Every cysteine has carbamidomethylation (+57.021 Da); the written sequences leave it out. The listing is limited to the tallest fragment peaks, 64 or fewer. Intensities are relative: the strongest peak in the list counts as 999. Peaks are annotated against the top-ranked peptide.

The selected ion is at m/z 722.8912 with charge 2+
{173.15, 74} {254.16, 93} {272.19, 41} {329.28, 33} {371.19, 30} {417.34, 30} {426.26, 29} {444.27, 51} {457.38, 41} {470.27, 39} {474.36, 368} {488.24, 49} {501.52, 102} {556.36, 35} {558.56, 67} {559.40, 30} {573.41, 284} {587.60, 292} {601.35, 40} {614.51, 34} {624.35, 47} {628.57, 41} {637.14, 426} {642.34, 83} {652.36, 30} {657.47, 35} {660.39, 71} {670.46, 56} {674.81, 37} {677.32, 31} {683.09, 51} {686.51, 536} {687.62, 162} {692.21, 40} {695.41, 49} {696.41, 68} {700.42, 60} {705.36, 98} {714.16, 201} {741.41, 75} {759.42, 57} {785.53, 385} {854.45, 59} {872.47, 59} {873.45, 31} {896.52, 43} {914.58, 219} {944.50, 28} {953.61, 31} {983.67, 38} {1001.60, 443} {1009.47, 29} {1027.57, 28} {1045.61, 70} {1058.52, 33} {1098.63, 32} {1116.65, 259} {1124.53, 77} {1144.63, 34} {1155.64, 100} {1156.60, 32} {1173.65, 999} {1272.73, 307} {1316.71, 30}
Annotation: 173.15 = b2, 254.16 = b3-H2O, 272.19 = b3, 329.28 = b4, 417.34 = y3, 426.26 = b5-H2O, 444.27 = b5, 457.38 = y4-NH3, 474.36 = y4, 501.52 = y9(2+), 556.36 = y5-NH3, 573.41 = y5, 587.60 = y11(2+), 637.14 = y12(2+), 642.34 = b7-H2O, 660.39 = b7, 686.51 = y6, 687.62 = y6 isotope, 714.16 = precursor-H2O(2+), 741.41 = b8-H2O, 759.42 = b8, 785.53 = y7, 854.45 = b9-H2O, 872.47 = b9, 873.45 = b9 isotope, 896.52 = y8-H2O, 914.58 = y8, 953.61 = b10-H2O, 983.67 = y9-H2O, 1001.60 = y9, 1098.63 = y10-H2O, 1116.65 = y10, 1124.53 = b12-H2O, 1155.64 = y11-H2O, 1173.65 = y11, 1272.73 = y12
Sequence: ATVGDSEVLVGNRK, high, 99%
Modifications: none
Calculated mass: 1443.7682 Da
Explained intensity: 84%
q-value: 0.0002
Precursor neutral mass: 1443.768 Da
Residues the ladder does not order: A1-T2, N12-K14

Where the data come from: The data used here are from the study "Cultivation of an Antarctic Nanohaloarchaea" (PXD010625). Conditions of this sample: run type: fraction series; organism: Candidatus Nanohaloarchaeum antarcticus with Halorubrum lacusprofundi (enrichment co-culture); material: cells (whole cell protein extract); extract: SDS-PAGE gel slice, in-gel trypsin digest; fraction: gel slice below 52 kDa. Proteins were proteolysed with trypsin. Run on Orbitrap Fusion Lumos. MS2 resolution: low (0.5 m/z tolerance).